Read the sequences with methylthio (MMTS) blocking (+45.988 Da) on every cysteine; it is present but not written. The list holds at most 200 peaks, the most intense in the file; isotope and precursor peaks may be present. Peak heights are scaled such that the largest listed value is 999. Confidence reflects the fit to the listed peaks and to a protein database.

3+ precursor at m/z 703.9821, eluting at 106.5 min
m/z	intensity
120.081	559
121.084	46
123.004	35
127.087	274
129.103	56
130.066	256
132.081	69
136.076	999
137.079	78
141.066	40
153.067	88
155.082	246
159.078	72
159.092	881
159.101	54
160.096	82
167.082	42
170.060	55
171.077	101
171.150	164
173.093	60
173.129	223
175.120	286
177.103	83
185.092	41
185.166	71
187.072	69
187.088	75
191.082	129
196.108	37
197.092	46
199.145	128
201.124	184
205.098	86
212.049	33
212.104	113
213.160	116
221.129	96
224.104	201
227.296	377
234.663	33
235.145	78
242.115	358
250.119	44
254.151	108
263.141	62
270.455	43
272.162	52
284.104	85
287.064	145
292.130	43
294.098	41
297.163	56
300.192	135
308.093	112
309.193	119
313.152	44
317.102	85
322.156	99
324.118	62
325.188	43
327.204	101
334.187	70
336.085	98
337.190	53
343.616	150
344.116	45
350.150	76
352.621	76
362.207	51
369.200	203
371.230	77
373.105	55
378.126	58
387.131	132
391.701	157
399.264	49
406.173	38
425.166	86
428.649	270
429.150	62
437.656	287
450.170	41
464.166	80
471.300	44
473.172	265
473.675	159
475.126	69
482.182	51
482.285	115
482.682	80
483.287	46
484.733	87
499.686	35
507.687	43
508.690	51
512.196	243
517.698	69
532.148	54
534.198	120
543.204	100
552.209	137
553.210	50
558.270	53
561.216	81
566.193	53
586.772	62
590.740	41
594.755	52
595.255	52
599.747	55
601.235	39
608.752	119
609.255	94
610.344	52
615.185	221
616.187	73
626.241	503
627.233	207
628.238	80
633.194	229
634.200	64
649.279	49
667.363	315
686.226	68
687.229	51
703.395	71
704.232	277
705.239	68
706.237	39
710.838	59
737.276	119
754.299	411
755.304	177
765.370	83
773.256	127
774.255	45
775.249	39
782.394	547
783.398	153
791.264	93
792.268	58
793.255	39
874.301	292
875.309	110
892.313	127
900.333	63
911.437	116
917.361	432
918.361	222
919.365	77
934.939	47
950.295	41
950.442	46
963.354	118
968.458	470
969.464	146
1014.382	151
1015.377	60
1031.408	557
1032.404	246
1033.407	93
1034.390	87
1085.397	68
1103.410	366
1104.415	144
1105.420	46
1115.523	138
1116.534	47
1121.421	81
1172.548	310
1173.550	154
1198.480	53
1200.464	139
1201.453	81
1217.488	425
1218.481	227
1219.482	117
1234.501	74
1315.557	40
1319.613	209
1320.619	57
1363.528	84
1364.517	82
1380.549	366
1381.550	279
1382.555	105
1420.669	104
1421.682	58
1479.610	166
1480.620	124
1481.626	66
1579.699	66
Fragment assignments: y1 (175.120); y3 (369.200); y4 (482.285); y5 (610.344); y6 (667.363); y6++ (334.187); y7 (782.394); y7++ (391.701); y8 (911.437); y9 (968.458); y9++ (484.733); y10 (1115.523); y10++ (558.270); y11 (1172.548); y11++ (586.772); y12 (1319.613); y13 (1420.669); y13++ (710.838); b2 (155.082); b3 (242.115); y5-NH3++ (297.163); y7-NH3 (765.370); y9-H2O (950.442); b3-H2O (224.104); b4-H2O (337.190); a2 (127.087); imm. F (120.081); imm. W (159.092); imm. F isotope (121.084); imm. W isotope (160.096); y4 isotope (483.287); y7 isotope (783.398); y9 isotope (969.464); y10 isotope (1116.534); y11 isotope (1173.550); y12 isotope (1320.619); y13 isotope (1421.682)
Peptide matches:
* GPSICWTFGFGEN[Deamidated]GQLGHR (0.99)
PTMs: deamidation on N13
Chemical formula: C93H132N26O27S2
Calculated mass: 2108.9197 Da
Precursor neutral mass: 2108.924 Da
Order taken from the database: G1-P2, I4-W6, G17-H18

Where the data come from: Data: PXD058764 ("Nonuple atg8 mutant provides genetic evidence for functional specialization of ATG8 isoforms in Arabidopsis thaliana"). Sample from Arabidopsis thaliana. Sample details: strain: Col-0; material: seedlings, 7-day-old; extract: streptavidin pull-down of biotinylated proteins, on-bead trypsin digest. Protease used: trypsin. Spectra from Orbitrap Exploris 480, fragmentation method HCD.